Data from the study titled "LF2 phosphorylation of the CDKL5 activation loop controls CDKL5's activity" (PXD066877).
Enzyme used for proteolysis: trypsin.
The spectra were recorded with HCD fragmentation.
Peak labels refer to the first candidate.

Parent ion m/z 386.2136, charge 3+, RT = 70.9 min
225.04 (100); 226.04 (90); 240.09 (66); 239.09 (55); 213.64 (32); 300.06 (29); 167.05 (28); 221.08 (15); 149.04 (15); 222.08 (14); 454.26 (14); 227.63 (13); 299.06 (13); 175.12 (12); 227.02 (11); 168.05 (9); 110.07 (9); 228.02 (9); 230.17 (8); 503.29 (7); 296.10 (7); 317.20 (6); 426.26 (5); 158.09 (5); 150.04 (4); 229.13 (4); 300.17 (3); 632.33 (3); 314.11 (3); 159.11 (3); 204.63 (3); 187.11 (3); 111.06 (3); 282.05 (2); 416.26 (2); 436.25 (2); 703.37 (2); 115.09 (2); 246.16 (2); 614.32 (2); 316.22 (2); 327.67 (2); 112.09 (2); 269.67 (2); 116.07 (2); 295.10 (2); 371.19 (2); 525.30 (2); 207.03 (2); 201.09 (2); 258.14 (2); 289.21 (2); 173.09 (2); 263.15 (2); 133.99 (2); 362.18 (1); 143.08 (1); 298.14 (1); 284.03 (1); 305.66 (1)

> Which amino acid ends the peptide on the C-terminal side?
Arginine, i.e. R.

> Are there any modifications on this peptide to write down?
Yes, as follows: a TMT 6/10/11-plex tag on the N-terminus.

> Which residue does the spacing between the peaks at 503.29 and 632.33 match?
Observed 129.04, residue mass 129.04, matched to glutamate (E).

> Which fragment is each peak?
immonium H 110.07, immonium R-NH3 112.09, y1-NH3 158.09, y1 175.12, b2++ 227.63, y2-NH3 229.13, tag ion 230.17, y2 246.16, b3++ 263.15, a1 289.21, y3-NH3 300.17, b1 317.20, b4++ 327.67, b5-H2O++ 362.18, b5++ 371.19, y4 416.26, a2 426.26, b2-H2O 436.25, b2 454.26, y5 503.29, b3 525.30, y6-H2O 614.32, y6 632.33, y7 703.37

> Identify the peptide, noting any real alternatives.
[+229.1629]-SHAESVAAR
Probability: 99%

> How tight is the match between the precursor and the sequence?
Against the calculated m/z of 386.2139, the error is -0.8 ppm.